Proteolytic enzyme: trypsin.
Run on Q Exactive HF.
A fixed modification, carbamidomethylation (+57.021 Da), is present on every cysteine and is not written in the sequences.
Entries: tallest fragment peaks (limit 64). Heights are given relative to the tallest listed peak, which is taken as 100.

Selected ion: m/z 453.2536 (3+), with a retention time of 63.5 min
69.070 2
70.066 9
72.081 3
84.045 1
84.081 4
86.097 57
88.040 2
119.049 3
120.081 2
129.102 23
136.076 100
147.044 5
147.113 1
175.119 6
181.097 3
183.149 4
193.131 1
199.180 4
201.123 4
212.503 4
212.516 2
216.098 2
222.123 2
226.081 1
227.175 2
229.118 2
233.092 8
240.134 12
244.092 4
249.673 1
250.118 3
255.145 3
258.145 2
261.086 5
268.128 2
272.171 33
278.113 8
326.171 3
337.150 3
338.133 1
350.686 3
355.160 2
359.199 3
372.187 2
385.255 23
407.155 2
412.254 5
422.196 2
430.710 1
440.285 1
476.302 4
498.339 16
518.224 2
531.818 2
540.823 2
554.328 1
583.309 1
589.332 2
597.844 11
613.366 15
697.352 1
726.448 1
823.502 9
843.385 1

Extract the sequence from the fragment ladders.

Precursor: m/z 453.2536; charge: 3+; neutral mass: 1356.739 Da.

In the y series, reading runs from the C-terminus and begins at water plus a proton (19.018):
y1 175.119: +156.101 = R
y2 272.171: +97.052 = P
y3 385.255: +113.084 = L/I
y4 498.339: +113.084 = L/I
y5 613.366: +115.027 = D
y6 726.448: +113.082 = L/I
y7 823.502: +97.054 = P
Going from the last y ion to the whole peptide (MH+): 534.24 = a gap, not read here

The b ladder begins at 1.007 (a proton) and is read from the N-terminus:
b2 278.113: +277.106 = possibly N + Y
b3 407.155: +129.042 = E

From b 407.155, y 823.502 and the neutral mass: 128.10 = K

Combined: [277.106]EKPLDLLPR. These steps give only the mass of each gap. Each L may be isoleucine.

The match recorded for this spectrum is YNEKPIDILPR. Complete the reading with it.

277.106 = YN (calculated 277.106)
Its calculated mass is 1356.740 Da, and the precursor gives 1356.739.

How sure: almost certain, 99%
Annotated peaks: y_1 = 175.12, y_2 = 272.17, y_3 = 385.26, y_3++ = 193.13, y_4 = 498.34, y_4++ = 249.67, y_5 = 613.37, y_6 = 726.45, y_7 = 823.50, y_7++ = 412.25, y_8++ = 476.30, y_9++ = 540.82, y_10++ = 597.84, b_2 = 278.11, b_3 = 407.16, b_4++ = 268.13, b_7++ = 430.71, y_2-NH3 = 255.15, y_9-H2O++ = 531.82, y_10-NH3++ = 589.33, b_2-NH3 = 261.09, b_4-NH3 = 518.22, b_7-NH3 = 843.39, b_7-NH3++ = 422.20, b_10-H2O++ = 583.31, a_2 = 250.12, internal IL-CO = 199.18, internal ID-CO = 201.12, internal NE-CO = 216.10, internal NE-H2O = 226.08, internal IL = 227.18, internal ID = 229.12, internal EK-H2O = 240.13, internal NE = 244.09, internal EK = 258.15, internal PID = 326.17, internal NEK = 372.19, Imm-P = 70.07, Imm-E-H2O = 84.05, Imm-K-NH3 = 84.08, Imm-L/I = 86.10, Imm-D = 88.04, Imm-Y = 136.08